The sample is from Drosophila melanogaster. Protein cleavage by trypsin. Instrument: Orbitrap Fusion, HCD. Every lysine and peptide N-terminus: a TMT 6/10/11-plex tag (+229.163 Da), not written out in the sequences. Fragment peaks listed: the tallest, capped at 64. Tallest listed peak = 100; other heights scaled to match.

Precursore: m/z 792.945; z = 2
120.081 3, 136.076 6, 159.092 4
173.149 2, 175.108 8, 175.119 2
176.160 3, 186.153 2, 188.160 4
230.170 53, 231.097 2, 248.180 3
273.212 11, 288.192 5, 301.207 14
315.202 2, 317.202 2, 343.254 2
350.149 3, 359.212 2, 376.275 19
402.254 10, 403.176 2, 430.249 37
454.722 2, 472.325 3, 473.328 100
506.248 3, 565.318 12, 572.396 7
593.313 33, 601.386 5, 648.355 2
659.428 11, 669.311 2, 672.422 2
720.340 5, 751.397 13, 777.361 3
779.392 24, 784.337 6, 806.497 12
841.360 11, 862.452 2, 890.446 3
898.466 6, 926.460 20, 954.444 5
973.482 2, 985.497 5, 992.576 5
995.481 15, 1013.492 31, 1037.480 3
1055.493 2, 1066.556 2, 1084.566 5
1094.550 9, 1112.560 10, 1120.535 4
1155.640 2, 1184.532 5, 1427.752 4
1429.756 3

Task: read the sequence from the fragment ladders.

The precursor at m/z 792.945, charge 2+, has a neutral mass of 1583.875 Da.

y series from the C-terminal end, starting value H2O + H+ (19.018):
y1 376.275: +357.257 = K(+229.16)
y2 473.328: +97.053 = P
y3 572.396: +99.068 = V
y4 659.428: +87.032 = S
y5 806.497: +147.069 = F
y6 992.576: +186.079 = W
y7 1155.640: +163.064 = Y
The whole peptide (MH+) lies 429.24 above the last y ion, matching possibly A + E, or C + P, after taking off the terminal +229.16

Series: b; read from: N-terminus; start: a proton (1.007):
b1 301.207: +300.200 = A with the terminal +229.16
b2 430.249: +129.042 = E
b3 593.313: +163.064 = Y
b4 779.392: +186.079 = W
b5 926.460: +147.068 = F
b6 1013.492: +87.032 = S
b7 1112.560: +99.068 = V
Remainder from the last b ion to MH+ minus water: 454.31 = possibly K(+229.16) + P

With a calculated mass of 1583.875 Da, AEYWFSVPK is the matched peptide.

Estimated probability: 0.99
Labelled peaks: imm(F) = 120.081; imm(Y) = 136.076; imm(W) = 159.092; tag ion = 230.170; a1+ = 273.212; b1+ = 301.207; int. YW = 350.149; y1+ = 376.275; a2+ = 402.254; b2+ = 430.249; y2+ = 473.328; a3+ = 565.318; y3+ = 572.396; b3+ = 593.313; y4+ = 659.428; a4+ = 751.397; b4+ = 779.392; y5+ = 806.497; a5+ = 898.466; b5+ = 926.460; a6+ = 985.497; y6+ = 992.576; b6-H2O+ = 995.481; b6+ = 1013.492; a7+ = 1084.566; b7-H2O+ = 1094.550; b7+ = 1112.560; y7+ = 1155.640